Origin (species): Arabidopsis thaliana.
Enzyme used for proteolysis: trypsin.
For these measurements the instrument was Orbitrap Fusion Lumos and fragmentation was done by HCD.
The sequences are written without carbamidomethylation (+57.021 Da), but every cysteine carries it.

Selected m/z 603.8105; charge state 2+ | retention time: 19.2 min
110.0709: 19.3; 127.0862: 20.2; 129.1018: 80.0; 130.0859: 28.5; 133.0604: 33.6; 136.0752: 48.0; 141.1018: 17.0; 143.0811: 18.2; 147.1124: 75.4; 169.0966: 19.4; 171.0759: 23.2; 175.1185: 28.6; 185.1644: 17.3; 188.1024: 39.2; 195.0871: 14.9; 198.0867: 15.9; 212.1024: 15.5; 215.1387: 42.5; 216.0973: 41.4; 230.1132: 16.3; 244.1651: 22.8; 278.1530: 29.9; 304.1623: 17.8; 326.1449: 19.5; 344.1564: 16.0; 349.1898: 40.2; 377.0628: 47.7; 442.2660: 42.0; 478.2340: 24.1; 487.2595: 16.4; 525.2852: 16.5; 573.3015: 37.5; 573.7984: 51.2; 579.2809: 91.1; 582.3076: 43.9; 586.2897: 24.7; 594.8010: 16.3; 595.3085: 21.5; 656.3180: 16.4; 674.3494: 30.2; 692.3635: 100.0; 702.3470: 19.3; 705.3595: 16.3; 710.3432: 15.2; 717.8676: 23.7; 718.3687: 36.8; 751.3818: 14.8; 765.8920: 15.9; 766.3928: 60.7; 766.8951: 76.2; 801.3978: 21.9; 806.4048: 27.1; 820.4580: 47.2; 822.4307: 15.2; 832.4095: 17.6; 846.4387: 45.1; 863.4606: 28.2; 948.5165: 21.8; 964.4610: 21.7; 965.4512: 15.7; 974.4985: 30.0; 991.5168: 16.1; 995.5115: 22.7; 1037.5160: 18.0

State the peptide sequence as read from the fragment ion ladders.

A precursor at m/z 603.8105 with charge 2+ means a neutral mass of 1205.606 Da.

We read the y series from the C-terminus, starting from water plus a proton (19.018):
y1 147.1124: +128.0946 = K
y2 278.1530: +131.0406 = M
y3 349.1898: +71.0368 = A
y4 478.2340: +129.0442 = E
y5 579.2809: +101.0469 = T
y6 692.3635: +113.0826 = L/I
y7 863.4606: +171.0971 = K(+43.01)
y8 991.5168: +128.0562 = Q
Mass difference, last y ion to MH+: 215.10 = a gap, perhaps N + T, or Q + S

b series | from N-terminus | start H+ (1.007):
b2 216.0973: +215.0900 = a gap, perhaps N + T, or Q + S
b3 344.1564: +128.0591 = Q

Result: <gap 215.0900>QK(carb)LTEAMK, incomplete where a mass is shown. L stands for leucine or isoleucine, which have the same mass.

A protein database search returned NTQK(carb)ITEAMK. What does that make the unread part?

215.0900: NT, 215.091 by calculation
The peptide's calculated mass is 1205.607 Da.

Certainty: 90%
What each peak is: 129.1018 = y1-H2O; 130.0859 = y1-NH3; 147.1124 = y1; 188.1024 = a2; 198.0867 = b2-H2O; 216.0973 = b2; 278.1530 = y2; 326.1449 = b3-H2O; 344.1564 = b3; 349.1898 = y3; 478.2340 = y4; 487.2595 = y8-H2O 2+; 579.2809 = y5; 594.8010 = precursor-H2O 2+; 674.3494 = y6-H2O; 692.3635 = y6; 846.4387 = y7-NH3; 863.4606 = y7; 974.4985 = y8-NH3; 991.5168 = y8